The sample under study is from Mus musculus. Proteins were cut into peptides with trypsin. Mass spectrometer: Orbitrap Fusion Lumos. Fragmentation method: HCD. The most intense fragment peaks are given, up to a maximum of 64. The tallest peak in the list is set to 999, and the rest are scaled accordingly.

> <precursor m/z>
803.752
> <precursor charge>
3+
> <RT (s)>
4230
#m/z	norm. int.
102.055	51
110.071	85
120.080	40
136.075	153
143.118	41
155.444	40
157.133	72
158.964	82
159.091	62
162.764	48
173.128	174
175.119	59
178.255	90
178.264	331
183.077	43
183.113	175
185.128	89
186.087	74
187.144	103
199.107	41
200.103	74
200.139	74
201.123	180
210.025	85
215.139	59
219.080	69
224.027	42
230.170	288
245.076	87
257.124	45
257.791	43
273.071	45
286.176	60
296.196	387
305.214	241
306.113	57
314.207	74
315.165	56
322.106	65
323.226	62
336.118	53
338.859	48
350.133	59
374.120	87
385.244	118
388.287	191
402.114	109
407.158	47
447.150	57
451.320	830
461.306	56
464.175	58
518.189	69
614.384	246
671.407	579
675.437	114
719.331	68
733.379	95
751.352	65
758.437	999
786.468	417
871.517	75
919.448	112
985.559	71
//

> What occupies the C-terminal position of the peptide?
K, that is, lysine.

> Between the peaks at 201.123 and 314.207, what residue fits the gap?
Gap: 113.084 | Match: leucine or isoleucine (L/I) | Residue mass: 113.084

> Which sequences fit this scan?
VTIAQGYDALSSM[+15.9949]ANISGYK[+304.2071]
Reliability: high

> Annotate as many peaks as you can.
451.32 y1; 614.38 y2; 671.41 y3; 758.44 y4; 871.52 y5; 985.56 y6; 201.12 b2; 314.21 b3; 385.24 b4; 733.38 b7; 919.45 b9; 183.11 b2-H2O; 296.20 b3-H2O; 173.13 a2; 157.13 int(IA-CO); 185.13 int(IA); 186.09 int(QG); 187.14 int(TI-CO); 200.10 int(AQ); 215.14 int(TI); 219.08 int(M[+15.9949]A); 257.12 int(AQG); 286.18 int(TIA); 306.11 int(SM[+15.9949]A); 315.17 int(NIS); 322.11 int(SSM[+15.9949]); 336.12 int(GYD); 350.13 int(YDA); 407.16 int(GYDA); 464.18 int(QGYD); 136.08 Imm-Y; 305.21 cleaved tag

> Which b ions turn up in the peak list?
b2, b3, b4, b7 and b9.